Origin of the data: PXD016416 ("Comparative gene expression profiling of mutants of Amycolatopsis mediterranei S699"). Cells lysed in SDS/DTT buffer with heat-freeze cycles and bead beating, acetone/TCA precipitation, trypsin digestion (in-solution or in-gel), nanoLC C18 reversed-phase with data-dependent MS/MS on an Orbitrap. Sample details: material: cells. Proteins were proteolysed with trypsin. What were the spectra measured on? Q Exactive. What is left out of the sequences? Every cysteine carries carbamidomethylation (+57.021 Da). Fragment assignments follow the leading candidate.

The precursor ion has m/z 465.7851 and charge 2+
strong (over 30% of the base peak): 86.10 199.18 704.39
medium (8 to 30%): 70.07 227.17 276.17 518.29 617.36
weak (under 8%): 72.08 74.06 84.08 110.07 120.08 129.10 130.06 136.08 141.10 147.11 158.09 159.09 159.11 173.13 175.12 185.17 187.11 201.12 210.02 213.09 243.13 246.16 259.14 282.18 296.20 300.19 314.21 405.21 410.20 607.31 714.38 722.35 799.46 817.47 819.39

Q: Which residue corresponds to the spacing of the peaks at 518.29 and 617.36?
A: Peak-to-peak difference 99.07; matches valine (V), residue mass 99.07.

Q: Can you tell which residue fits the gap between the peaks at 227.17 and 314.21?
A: Gap 87.04: serine (S), residue mass 87.03.

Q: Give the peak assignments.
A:
175.12	y1
276.17	y2
405.21	y3
518.29	y4
617.36	y5
704.39	y6
817.47	y7
227.17	b2
314.21	b3
158.09	y1-NH3
259.14	y2-NH3
799.46	y7-H2O
296.20	b3-H2O
199.18	a2
159.11	SV-CO internal
173.13	LS-CO internal
187.11	SV internal
201.12	LS internal
243.13	LE internal
282.18	LSV-H2O internal
300.19	LSV internal
72.08	imm(V)
74.06	imm(T)
86.10	imm(L/I)

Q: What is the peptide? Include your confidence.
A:
#1 LLSVLETR (0.99)

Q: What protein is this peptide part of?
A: Glycerol operon regulatory protein (RAM_41080, A0A9R0P5E7), residues 52 to 59.

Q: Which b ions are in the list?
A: b2 and b3.

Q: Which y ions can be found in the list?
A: y1, y2, y3, y4, y5, y6 and y7.

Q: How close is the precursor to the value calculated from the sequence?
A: m/z calculated: 465.7846. Resulting error: +1.1 ppm.